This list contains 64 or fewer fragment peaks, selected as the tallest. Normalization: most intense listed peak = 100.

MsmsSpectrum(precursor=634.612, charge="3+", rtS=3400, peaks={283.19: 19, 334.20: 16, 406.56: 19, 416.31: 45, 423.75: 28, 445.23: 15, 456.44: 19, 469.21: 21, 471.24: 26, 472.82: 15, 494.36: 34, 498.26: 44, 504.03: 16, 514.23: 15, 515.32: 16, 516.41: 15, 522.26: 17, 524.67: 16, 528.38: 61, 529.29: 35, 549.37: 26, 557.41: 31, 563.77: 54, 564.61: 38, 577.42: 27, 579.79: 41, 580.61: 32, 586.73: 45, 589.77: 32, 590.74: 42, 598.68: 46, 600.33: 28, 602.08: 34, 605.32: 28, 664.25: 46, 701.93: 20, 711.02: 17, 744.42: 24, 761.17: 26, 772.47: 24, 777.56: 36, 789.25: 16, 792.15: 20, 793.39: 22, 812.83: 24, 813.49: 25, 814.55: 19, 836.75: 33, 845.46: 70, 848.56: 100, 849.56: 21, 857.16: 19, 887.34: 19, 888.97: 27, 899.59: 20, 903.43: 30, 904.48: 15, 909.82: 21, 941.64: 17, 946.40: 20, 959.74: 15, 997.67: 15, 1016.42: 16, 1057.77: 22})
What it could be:
#1 TPENYPNAGLTMN[Deamidated]YC[Carbamidomethyl]R: 50%
Observed mass: 1900.814 Da
Annotation: 498.26 [y3], 744.42 [y5], 845.46 [y6], 605.32 [b5], 887.34 [b8], 472.82 [b9++], 579.79 [b11++]

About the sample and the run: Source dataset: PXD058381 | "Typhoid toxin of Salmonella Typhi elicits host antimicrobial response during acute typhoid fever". The analysed material came from Homo sapiens. Plasma immunodepleted of 14 abundant proteins (MARS-14), acetone precipitated, S-Trap trypsin digestion; nanoLC (125 min gradient, C18) on Orbitrap Elite, label-free quantification with MaxQuant. Conditions of this sample: material: blood plasma, immunodepleted of 14 abundant proteins. Peptides were produced with trypsin as the protease. Instrument = LTQ Orbitrap Elite; fragmentation = CID. The fragment scans are low resolution (about ±0.5 m/z).